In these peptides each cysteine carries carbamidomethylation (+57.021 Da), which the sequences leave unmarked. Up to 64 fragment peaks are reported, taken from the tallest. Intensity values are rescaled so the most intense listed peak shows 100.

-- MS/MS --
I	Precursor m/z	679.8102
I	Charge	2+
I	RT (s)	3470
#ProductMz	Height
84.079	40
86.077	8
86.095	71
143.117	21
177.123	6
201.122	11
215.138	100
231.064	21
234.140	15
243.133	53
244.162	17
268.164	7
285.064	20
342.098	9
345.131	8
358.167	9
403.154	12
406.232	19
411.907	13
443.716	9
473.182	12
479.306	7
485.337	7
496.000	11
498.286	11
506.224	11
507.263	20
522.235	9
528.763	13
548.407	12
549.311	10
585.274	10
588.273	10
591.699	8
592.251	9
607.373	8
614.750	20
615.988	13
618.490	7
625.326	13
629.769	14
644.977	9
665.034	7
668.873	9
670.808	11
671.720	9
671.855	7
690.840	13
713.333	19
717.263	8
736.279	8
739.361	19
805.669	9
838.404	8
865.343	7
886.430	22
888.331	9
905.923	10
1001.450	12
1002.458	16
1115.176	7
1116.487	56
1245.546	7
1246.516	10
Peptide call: LEDDFDAFTASK, 99%
Molecular formula: C60H87N13O23
Matched intensity: 43%
Bonds covered: 6 of 11
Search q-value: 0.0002
Protein match: UspA domain-containing protein (L484_000044, W9SF43)
Protein positions: 132-143
Residues whose order the peaks leave open: D6-F8, T9-K12
Matched peaks: 215.138: a2 | 86.095: imm(L/I) | 1116.487: y10 | 243.133: b2 | 886.430: y8 | 614.750: y11-NH3++ | 406.232: y4 | 739.361: y7 | 473.182: b4 | 1001.450: y9 | 670.808: precursor-H2O++ | 443.716: y8++ | 358.167: b3 | 717.263: b6-H2O | 1245.546: y11

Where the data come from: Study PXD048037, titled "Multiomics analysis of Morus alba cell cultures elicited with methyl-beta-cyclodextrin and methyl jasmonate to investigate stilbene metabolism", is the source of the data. The sample was obtained from Morus alba. The sample: material: suspension culture cells; extract: total protein, phenol extraction, tryptic digest. Proteins were digested with trypsin. Fragmentation: CID; instrument: 6550 iFunnel Q-TOF LC/MS.